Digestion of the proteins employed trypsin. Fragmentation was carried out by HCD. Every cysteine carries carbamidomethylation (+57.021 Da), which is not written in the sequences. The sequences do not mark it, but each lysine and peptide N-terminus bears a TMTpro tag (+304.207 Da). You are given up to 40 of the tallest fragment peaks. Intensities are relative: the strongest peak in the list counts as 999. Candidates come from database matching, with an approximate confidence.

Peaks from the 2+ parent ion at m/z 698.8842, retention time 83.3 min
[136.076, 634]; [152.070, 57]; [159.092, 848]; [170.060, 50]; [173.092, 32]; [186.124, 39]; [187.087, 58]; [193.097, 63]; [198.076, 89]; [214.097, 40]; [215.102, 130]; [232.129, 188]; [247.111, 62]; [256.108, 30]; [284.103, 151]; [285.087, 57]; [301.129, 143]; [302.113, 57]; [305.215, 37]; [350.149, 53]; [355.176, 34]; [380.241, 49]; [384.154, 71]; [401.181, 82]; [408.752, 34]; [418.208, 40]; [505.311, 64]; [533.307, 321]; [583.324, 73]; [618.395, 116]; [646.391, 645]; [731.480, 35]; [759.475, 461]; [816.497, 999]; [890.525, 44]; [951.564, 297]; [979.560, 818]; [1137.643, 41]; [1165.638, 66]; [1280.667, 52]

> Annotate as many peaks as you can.
- y2 +NV, 232.129
- y3 +W, 418.208
- b2 +PM, 533.307
- b3 +I, 646.391
- b4 +L, 759.475
- b5 +G, 816.497
- b6 +Y, 979.560
- b7 +W, 1165.638
- y2-NH3, 215.102
- y3-NH3, 401.181
- a2, 505.311
- a3, 618.395
- a4, 731.480
- a6, 951.564
- a7, 1137.643
- internal WN, 301.129
- internal YW, 350.149
- Y immonium, 136.076
- W immonium, 159.092
- whole tag, 305.215

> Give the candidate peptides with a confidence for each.
PMILGYWNV, near certain